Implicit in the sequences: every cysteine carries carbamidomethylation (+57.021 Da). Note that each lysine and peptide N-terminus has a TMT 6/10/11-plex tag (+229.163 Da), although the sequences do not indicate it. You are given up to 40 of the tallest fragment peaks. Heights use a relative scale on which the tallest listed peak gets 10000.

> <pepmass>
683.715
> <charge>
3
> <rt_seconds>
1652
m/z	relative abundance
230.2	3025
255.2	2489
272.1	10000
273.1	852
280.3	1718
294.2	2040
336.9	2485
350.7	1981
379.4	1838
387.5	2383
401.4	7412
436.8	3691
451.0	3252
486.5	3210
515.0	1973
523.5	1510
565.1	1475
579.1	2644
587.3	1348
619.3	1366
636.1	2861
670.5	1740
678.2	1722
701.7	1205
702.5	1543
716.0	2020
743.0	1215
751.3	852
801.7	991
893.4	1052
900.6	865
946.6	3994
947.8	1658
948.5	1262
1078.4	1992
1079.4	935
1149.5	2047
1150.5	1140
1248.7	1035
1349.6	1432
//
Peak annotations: 272.1 [y2 +PR], 619.3 [y5 +AFE], 893.4 [y7 +NC], 1078.4 [y9 +GQ], 1149.5 [y10 +A], 1248.7 [y11 +V], 1349.6 [y12 +T], 587.3 [b1 +K], 294.2 [b1^2+], 350.7 [b2^2+ +I], 801.7 [b3 +T], 900.6 [b4 +V], 451.0 [b4^2+], 486.5 [b5^2+ +A], 515.0 [b6^2+ +G], 579.1 [b7^2+ +Q], 636.1 [b8^2+ +N], 716.0 [b9^2+ +C], 751.3 [b10^2+ +A], 255.2 [y2-NH3], 401.4 [b3^2+ or y3], 1079.4 [y9 13C], 1150.5 [y10 13C]
Rank 1: KITVAGQNCAFEPR, confident, 99%
Modified residues: only the fixed ones
Molecular formula: C84[13C]8H151N23[15N]2O25S
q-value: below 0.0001
Precursor neutral mass: 2048.123 Da
Stretches of unproven order: F11-E12, P13-R14

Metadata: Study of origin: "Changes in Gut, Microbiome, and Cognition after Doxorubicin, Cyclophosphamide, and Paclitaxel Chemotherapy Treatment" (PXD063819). The sample under study is from Mus musculus. The proteins had been digested by trypsin. MS instrument: Orbitrap Eclipse. MS2 resolution: low (0.5 m/z tolerance).